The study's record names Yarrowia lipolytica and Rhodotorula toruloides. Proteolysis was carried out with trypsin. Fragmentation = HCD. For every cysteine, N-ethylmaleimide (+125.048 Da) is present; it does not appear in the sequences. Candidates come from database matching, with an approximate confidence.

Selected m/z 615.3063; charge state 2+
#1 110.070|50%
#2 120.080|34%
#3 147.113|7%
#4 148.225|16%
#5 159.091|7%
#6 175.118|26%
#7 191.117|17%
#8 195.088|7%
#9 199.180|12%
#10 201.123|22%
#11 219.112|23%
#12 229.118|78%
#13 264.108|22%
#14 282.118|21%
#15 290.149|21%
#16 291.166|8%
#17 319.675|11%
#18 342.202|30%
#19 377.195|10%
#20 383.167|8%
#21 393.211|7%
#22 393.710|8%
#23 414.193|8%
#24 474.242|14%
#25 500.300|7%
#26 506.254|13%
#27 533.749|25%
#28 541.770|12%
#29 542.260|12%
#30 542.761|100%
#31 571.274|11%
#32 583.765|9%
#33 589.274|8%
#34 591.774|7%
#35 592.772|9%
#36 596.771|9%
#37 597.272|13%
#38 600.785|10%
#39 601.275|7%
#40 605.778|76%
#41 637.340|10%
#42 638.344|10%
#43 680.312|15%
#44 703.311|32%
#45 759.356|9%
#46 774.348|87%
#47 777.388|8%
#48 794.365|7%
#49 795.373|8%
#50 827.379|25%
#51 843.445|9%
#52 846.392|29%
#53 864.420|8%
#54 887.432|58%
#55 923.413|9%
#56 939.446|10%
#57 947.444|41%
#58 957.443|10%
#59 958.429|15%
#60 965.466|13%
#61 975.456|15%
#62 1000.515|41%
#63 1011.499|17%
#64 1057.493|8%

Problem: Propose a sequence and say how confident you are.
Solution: {"FAALFHHDGSK": "99%"}

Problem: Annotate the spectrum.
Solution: 147.113: y1+, 291.166: y3+, 680.312: y6+, 827.379: y7+, 414.193: y7++, 1011.499: y9+, 506.254: y9++, 541.770: y10++, 219.112: b2+, 290.149: b3+, 939.446: b8+, 191.117: a2+, 110.070: Imm-H, 120.080: Imm-F

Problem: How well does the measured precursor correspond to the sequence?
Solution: The error is -0.7 ppm, given a calculated m/z of 615.3067.

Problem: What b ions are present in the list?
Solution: b2, b3 and b8.